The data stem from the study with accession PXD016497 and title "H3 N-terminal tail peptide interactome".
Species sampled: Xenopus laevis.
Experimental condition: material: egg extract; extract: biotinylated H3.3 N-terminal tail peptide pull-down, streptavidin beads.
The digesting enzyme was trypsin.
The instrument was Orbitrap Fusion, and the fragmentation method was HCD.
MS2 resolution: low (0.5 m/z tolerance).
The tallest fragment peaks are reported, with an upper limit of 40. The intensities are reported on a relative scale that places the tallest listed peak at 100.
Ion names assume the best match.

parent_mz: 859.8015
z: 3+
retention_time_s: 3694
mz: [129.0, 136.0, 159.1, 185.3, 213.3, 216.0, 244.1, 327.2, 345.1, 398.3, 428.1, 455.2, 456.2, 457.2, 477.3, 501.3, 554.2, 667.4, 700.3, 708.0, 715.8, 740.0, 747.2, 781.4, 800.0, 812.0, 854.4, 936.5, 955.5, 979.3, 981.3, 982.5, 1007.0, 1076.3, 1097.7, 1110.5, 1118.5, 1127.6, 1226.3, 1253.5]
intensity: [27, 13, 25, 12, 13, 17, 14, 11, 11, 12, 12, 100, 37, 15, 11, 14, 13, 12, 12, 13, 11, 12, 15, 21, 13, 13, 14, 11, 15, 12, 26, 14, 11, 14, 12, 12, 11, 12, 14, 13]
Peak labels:
ion	m/z
y2 +PK	244.1
y5 +PGG	455.2
y6 +V	554.2
y7 +L	667.4
y8 +N	781.4
y11 +ESI	1110.5
y16^2	812.0
b5	501.3
b8 +QKP	854.4
b9 +T	955.5
y1-H2O	129.0
a2	159.1
y5 iso1	456.2
Hits:
  SVSNLQKPTPSISQESINLVPGGPK	probable, 90%
Monoisotopic mass: 2576.3810 Da
Mass error: +0.7 ppm
Matched intensity: 47%
Bonds covered: 9 of 24
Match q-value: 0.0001
Precursor neutral mass: 2576.383 Da
Stretches of unproven order: S1-L5, Q6-P8, P10-Q14, E15-I17, P21-G23, P24-K25